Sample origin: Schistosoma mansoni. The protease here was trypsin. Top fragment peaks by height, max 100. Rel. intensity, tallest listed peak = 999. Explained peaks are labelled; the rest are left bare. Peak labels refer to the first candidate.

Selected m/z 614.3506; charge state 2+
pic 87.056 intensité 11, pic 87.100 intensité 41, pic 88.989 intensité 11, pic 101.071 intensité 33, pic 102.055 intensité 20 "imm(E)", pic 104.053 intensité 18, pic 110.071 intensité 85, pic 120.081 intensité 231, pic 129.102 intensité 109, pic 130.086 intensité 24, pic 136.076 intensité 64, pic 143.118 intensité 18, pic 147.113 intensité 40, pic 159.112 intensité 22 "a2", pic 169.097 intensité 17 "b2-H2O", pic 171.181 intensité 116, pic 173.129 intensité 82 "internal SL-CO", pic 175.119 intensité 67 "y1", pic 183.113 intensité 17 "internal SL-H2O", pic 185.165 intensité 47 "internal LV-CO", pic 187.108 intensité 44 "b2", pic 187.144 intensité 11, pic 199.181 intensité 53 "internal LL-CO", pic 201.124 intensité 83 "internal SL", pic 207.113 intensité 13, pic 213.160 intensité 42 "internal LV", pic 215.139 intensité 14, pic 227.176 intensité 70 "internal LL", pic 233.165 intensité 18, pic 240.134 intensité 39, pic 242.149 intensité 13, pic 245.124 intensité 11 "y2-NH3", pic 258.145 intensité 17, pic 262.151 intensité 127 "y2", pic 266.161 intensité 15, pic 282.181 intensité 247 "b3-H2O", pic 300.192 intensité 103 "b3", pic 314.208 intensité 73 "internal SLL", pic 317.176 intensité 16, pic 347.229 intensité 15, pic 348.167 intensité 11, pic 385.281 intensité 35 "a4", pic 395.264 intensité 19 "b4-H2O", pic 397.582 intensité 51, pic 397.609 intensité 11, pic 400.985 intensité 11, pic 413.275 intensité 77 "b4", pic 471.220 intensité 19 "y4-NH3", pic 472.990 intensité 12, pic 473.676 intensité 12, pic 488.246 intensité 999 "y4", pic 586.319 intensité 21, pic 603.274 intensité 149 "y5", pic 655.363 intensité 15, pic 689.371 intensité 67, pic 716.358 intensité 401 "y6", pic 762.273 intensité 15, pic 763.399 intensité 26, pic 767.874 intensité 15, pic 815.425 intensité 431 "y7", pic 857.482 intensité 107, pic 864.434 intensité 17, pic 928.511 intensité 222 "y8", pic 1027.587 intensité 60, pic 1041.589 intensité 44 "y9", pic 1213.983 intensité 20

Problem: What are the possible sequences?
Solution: VSLLVLDPESR [0.99]

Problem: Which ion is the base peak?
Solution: m/z 488.246 is due to y4, that is, the last 4 residues (PESR), charge 1+.

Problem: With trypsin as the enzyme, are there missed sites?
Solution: No, none.

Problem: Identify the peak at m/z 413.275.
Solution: The ion b4 accounts for m/z 413.275: the first 4 residues (VSLL), charge 1+.

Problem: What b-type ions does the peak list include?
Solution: b2, b3 and b4.